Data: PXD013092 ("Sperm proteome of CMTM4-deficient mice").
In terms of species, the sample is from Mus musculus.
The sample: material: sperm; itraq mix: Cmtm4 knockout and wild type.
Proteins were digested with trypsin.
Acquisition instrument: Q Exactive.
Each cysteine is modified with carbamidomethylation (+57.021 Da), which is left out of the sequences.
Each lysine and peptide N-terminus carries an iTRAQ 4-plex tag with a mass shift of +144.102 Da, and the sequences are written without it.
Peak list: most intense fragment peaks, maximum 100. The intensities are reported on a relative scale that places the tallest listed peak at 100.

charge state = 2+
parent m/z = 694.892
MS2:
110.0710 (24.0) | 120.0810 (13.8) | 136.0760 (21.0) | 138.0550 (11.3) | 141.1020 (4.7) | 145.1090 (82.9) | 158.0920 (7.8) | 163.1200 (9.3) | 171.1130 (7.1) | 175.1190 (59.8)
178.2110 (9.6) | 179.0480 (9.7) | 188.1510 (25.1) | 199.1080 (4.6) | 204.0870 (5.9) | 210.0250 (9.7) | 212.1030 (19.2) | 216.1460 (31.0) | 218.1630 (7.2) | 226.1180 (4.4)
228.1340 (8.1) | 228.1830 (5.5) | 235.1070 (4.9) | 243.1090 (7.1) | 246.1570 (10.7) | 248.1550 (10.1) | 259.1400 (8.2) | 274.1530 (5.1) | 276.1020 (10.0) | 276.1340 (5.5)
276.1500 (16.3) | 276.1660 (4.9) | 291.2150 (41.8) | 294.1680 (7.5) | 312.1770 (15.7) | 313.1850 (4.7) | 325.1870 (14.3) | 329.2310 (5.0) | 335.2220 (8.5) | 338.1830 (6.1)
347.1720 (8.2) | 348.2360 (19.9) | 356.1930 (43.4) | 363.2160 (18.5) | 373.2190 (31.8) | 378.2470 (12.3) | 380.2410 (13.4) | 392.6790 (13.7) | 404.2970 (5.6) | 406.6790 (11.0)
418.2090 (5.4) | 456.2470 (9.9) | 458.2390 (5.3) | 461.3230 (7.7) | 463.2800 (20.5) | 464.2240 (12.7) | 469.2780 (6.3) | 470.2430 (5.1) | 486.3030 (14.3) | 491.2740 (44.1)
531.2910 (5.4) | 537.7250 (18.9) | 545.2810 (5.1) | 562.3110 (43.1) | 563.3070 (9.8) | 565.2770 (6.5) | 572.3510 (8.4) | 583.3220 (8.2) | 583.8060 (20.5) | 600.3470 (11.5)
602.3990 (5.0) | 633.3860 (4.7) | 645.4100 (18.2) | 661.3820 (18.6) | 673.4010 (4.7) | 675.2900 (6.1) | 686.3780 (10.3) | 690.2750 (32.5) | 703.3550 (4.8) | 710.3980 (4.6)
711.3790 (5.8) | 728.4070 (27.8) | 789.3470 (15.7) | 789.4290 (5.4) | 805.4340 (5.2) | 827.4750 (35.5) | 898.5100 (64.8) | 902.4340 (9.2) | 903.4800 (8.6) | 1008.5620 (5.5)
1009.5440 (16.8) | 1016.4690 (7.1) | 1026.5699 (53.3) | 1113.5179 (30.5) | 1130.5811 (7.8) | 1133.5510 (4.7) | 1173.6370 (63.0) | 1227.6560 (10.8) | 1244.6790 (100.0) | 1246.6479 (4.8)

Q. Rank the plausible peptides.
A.
1. AFQAVQNLPTR 99%

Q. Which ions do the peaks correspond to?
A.
175.12  y1
276.17  y2
373.22  y3
486.30  y4
600.35  y5
728.41  y6
827.48  y7
898.51  y8
1026.57  y9
1173.64  y10
216.15  b1
363.22  b2
491.27  b3
562.31  b4
661.38  b5
903.48  b7
158.09  y1-NH3
259.14  y2-NH3
356.19  y3-NH3
469.28  y4-NH3
583.32  y5-NH3
710.40  y6-H2O
711.38  y6-NH3
1008.56  y9-H2O
1009.54  y9-NH3
545.28  b4-NH3
188.15  a1
335.22  a2
463.28  a3
633.39  a5
686.38  precursor-NH3²⁺
171.11  internal AV
199.11  internal PT
228.13  internal VQ
243.11  internal QN
276.13  internal FQ
325.19  internal NLP
347.17  internal FQA
120.08  Imm-F
145.11  intact tag

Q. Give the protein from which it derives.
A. Rho GTPase-activating protein 18 (Arhgap18, Q8K0Q5), residues 422 to 432.

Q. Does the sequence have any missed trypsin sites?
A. Missed sites: 0.